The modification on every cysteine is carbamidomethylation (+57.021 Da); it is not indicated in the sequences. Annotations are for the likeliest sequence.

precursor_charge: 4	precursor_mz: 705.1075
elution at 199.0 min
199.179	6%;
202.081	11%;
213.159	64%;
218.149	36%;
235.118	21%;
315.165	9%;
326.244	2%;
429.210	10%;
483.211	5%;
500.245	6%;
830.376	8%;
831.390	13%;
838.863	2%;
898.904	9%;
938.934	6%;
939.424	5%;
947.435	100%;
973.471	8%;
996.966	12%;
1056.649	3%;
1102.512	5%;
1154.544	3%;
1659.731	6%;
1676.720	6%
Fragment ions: y2 +AK at 218.149, y8 at 973.471, y9 +E at 1102.512, y13 at 1659.731, y13^2 at 830.376, y14^2 +H at 898.904, y15^2 +P at 947.435, y16^2 +V at 996.966, y21^3 at 831.390, b2 +VL at 213.159, b3 +I at 326.244, y3-H2O at 315.165, int. NS at 202.081, int. PH at 235.118, int. NSNL at 429.210
Candidate peptides:
* VLIANSNLVPHWANWEHFNELDAK (90%)
Molecular formula: C130H189N35O36
Explained intensity: 89%
Bonds covered: 9 of 23
Source protein: Urocanate hydratase (hutU, Q88CZ6)
Taxon: Pseudomonas putida
Stretches of unproven order: V1-L2, A4-L8, W12-W15, H17-D22, A23-K24

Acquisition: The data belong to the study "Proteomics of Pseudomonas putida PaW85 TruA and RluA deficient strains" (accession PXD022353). Origin (species): Pseudomonas putida KT2440. Sample conditions: strain: PaW85 (KT2440 isogenic); material: whole cells; genotype: wild type; medium: M9 glucose + casamino acids; time: mid-log phase. Protease: trypsin. Which instrument? LTQ Orbitrap XL.